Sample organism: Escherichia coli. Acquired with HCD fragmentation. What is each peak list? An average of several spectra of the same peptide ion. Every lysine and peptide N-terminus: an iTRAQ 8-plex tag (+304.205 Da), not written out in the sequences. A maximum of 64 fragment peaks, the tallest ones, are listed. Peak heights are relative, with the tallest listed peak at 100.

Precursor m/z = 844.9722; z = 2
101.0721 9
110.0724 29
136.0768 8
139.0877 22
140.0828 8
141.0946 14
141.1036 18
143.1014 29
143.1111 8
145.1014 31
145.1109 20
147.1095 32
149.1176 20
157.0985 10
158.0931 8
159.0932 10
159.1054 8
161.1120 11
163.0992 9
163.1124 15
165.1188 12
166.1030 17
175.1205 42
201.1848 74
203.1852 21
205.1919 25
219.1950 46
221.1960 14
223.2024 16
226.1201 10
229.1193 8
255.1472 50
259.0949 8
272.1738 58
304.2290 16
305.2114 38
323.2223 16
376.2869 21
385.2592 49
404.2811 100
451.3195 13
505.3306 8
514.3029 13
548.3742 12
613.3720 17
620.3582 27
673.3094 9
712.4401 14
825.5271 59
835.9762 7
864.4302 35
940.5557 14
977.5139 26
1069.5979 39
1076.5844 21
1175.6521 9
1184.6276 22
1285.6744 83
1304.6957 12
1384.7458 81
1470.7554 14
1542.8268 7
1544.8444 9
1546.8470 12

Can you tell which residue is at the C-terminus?
Arginine, R.

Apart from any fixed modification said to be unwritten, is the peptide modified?
Negative.

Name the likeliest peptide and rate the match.
VTDEDLVVEIPR, probability 0.99

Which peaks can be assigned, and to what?
158.0931: y1-NH3, 175.1205: y1, 229.1193: DL internal, 255.1472: y2-NH3, 272.1738: y2, 305.2114: intact tag, 376.2869: a1, 385.2592: y3, 404.2811: b1, 505.3306: b2, 514.3029: y4, 613.3720: y5, 620.3582: b3, 712.4401: y6, 825.5271: y7, 835.9762: precursor-H2O++, 864.4302: b5, 940.5557: y8, 977.5139: b6, 1069.5979: y9, 1076.5844: b7, 1175.6521: b8, 1184.6276: y10, 1285.6744: y11, 1304.6957: b9

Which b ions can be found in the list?
b1, b2, b3, b5, b6, b7, b8 and b9.

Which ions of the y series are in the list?
y1, y2, y3, y4, y5, y6, y7, y8, y9, y10 and y11.

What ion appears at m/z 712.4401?
m/z 712.4401, ion y6, the last 6 residues (VVEIPR), charge 1+.